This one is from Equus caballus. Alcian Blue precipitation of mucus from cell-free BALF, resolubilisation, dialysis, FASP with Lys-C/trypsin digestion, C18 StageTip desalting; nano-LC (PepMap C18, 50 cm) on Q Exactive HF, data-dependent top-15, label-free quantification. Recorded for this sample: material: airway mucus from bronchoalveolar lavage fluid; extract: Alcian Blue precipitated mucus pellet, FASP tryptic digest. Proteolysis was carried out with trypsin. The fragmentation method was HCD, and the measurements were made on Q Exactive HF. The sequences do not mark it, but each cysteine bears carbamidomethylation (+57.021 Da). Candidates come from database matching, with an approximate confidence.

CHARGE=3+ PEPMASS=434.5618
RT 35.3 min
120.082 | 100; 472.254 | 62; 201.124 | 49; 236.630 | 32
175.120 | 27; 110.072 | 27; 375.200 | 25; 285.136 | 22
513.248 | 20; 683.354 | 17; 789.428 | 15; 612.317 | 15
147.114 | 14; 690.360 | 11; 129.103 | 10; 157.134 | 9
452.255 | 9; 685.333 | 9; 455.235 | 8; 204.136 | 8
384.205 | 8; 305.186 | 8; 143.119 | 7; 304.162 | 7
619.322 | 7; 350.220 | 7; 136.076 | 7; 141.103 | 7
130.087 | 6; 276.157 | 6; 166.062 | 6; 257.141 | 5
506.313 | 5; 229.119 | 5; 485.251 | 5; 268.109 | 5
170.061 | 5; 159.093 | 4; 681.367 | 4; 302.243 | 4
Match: DIFHVAFPAER - almost certain, 99%
Chemical formula: C61H88N16O16 | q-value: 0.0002 | Species: Equus caballus | Measured neutral mass: 1300.664 Da | Residues the ladder does not order: D1-I2, F3-H4
Ion assignments:
- imm. F, 120.08
- y4+, 472.25
- a2+, 201.12
- y4++, 236.63
- y1+, 175.12
- imm. H, 110.07
- y3+, 375.20
- internal FH, 285.14
- b4+, 513.25
- b6+, 683.35
- y7+, 789.43
- b5+, 612.32
- y6+, 690.36
- b8-H2O++, 455.24
- internal FHV, 384.21
- y2+, 304.16
- y5+, 619.32
- internal FH-CO, 257.14
- b2+, 229.12
- a4+, 485.25
Probably mixed in: VHLVGIDIFTGK, charge 3, m/z 433.59; its peaks: y1+ 147.11, y2+ 204.14, y3+ 305.19, b3+ 350.22, y4+ 452.26, b5+ 506.31